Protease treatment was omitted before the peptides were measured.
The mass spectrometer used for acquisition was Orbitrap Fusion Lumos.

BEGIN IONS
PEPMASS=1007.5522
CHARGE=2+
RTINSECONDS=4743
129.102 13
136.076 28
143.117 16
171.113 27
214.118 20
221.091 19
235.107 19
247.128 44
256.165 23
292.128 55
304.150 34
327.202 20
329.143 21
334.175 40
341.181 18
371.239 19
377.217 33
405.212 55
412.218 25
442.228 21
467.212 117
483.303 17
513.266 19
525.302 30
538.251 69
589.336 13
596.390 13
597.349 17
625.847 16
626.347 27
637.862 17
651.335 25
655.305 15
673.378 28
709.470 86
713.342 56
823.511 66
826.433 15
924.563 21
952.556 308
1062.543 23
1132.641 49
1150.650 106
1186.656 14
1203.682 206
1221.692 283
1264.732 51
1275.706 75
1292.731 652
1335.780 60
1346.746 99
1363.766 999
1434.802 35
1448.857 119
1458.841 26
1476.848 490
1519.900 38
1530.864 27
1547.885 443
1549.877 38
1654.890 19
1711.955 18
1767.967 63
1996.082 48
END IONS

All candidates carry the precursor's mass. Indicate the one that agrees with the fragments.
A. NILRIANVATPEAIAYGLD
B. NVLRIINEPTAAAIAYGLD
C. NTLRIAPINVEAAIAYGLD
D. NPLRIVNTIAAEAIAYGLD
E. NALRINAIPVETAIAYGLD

The answer is B.

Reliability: 0.99
Marked peaks:
247.13 → y2
304.15 → y3
467.21 → y4
538.25 → y5
651.34 → y6
1062.54 → y11
214.12 → b2
327.20 → b3
483.30 → b4
596.39 → b5
709.47 → b6
823.51 → b7
952.56 → b8
525.30 → b9^2+
1150.65 → b10
1221.69 → b11
1292.73 → b12
1363.77 → b13
1476.85 → b14
1547.89 → b15
1767.97 → b17
1132.64 → b10-18
1203.68 → b11-18
1275.71 → b12-17
637.86 → b12-18^2+
1346.75 → b13-17
673.38 → b13-18^2+
1458.84 → b14-18
1530.86 → b15-17
924.56 → a8
1264.73 → a12
1335.78 → a13
1448.86 → a14
1519.90 → a15
143.12 → int GL-28
171.11 → int GL
221.09 → int YG
235.11 → int AY
256.17 → int AAI
292.13 → int AYG
334.18 → int YGL
341.18 → int PTAA
405.21 → int IAYG
412.22 → int PTAAA
136.08 → immonium Y